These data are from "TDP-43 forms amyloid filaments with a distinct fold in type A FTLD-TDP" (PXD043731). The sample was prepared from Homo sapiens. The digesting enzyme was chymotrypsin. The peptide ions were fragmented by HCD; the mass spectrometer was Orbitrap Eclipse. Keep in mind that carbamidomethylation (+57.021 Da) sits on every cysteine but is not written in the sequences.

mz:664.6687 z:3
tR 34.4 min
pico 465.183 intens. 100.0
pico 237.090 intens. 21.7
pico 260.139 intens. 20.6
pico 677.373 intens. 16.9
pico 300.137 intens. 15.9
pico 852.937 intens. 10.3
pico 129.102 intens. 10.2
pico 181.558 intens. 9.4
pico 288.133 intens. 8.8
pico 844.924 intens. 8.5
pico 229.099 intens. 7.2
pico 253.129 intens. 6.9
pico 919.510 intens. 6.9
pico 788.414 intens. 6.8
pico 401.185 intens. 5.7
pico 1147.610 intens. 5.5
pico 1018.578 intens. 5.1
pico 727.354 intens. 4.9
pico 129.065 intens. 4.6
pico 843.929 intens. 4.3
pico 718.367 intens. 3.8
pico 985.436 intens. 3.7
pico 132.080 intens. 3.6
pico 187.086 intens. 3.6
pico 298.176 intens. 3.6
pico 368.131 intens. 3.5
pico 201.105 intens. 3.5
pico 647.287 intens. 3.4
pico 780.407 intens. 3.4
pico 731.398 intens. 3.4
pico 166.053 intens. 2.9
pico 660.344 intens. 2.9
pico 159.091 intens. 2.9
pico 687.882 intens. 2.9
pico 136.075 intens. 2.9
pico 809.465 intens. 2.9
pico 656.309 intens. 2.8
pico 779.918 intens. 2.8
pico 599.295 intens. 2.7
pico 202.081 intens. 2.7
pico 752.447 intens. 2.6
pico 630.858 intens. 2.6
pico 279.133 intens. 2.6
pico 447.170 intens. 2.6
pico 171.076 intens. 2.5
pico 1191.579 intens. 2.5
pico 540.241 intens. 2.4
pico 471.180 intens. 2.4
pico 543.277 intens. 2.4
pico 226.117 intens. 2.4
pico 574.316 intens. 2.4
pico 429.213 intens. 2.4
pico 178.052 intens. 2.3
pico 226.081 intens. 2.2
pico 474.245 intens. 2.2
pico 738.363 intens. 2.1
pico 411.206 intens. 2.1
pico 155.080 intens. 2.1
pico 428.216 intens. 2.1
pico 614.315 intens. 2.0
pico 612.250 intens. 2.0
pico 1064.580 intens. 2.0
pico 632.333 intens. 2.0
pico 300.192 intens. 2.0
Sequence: TWENSNLEVNKPKNRY
Confidence in the match: 0.99
PTMs: none
Chemical formula: C87H134N26O28
Theoretical neutral mass: 1990.9861 Da
From protein: Receptor-type tyrosine-protein phosphatase F (PTPRF, P10586)
Protein positions: 1366-1381
Protein's organism: Homo sapiens
Observed mass: 1990.984 Da
Order taken from the database: T1-W2, N10-K11, P12-Y16
Marked peaks:
pico 465.183 intens. 100.0 (n/a)
pico 237.090 intens. 21.7 (n/a)
pico 260.139 intens. 20.6 (a2)
pico 677.373 intens. 16.9 (y5)
pico 300.137 intens. 15.9 (n/a)
pico 852.937 intens. 10.3 (y14 2+)
pico 129.102 intens. 10.2 (n/a)
pico 181.558 intens. 9.4 (n/a)
pico 288.133 intens. 8.8 (b2)
pico 844.924 intens. 8.5 (n/a)
pico 229.099 intens. 7.2 (n/a)
pico 253.129 intens. 6.9 (n/a)
pico 919.510 intens. 6.9 (y7)
pico 788.414 intens. 6.8 (y13 2+)
pico 401.185 intens. 5.7 (n/a)
pico 1147.610 intens. 5.5 (y9)
pico 1018.578 intens. 5.1 (y8)
pico 727.354 intens. 4.9 (n/a)
pico 129.065 intens. 4.6 (n/a)
pico 843.929 intens. 4.3 (y14-H2O 2+)
pico 718.367 intens. 3.8 (n/a)
pico 985.436 intens. 3.7 (n/a)
pico 132.080 intens. 3.6 (n/a)
pico 187.086 intens. 3.6 (n/a)
pico 298.176 intens. 3.6 (n/a)
pico 368.131 intens. 3.5 (n/a)
pico 201.105 intens. 3.5 (n/a)
pico 647.287 intens. 3.4 (n/a)
pico 780.407 intens. 3.4 (n/a)
pico 731.398 intens. 3.4 (y12 2+)
pico 166.053 intens. 2.9 (n/a)
pico 660.344 intens. 2.9 (y5-NH3)
pico 159.091 intens. 2.9 (imm W)
pico 687.882 intens. 2.9 (y11 2+)
pico 136.075 intens. 2.9 (imm Y)
pico 809.465 intens. 2.9 (n/a)
pico 656.309 intens. 2.8 (n/a)
pico 779.918 intens. 2.8 (n/a)
pico 599.295 intens. 2.7 (n/a)
pico 202.081 intens. 2.7 (n/a)
pico 752.447 intens. 2.6 (n/a)
pico 630.858 intens. 2.6 (y10 2+)
pico 279.133 intens. 2.6 (n/a)
pico 447.170 intens. 2.6 (n/a)
pico 171.076 intens. 2.5 (n/a)
pico 1191.579 intens. 2.5 (n/a)
pico 540.241 intens. 2.4 (n/a)
pico 471.180 intens. 2.4 (n/a)
pico 543.277 intens. 2.4 (n/a)
pico 226.117 intens. 2.4 (n/a)
pico 574.316 intens. 2.4 (y9 2+)
pico 429.213 intens. 2.4 (n/a)
pico 178.052 intens. 2.3 (n/a)
pico 226.081 intens. 2.2 (n/a)
pico 474.245 intens. 2.2 (n/a)
pico 738.363 intens. 2.1 (n/a)
pico 411.206 intens. 2.1 (n/a)
pico 155.080 intens. 2.1 (n/a)
pico 428.216 intens. 2.1 (n/a)
pico 614.315 intens. 2.0 (n/a)
pico 612.250 intens. 2.0 (n/a)
pico 1064.580 intens. 2.0 (n/a)
pico 632.333 intens. 2.0 (n/a)
pico 300.192 intens. 2.0 (n/a)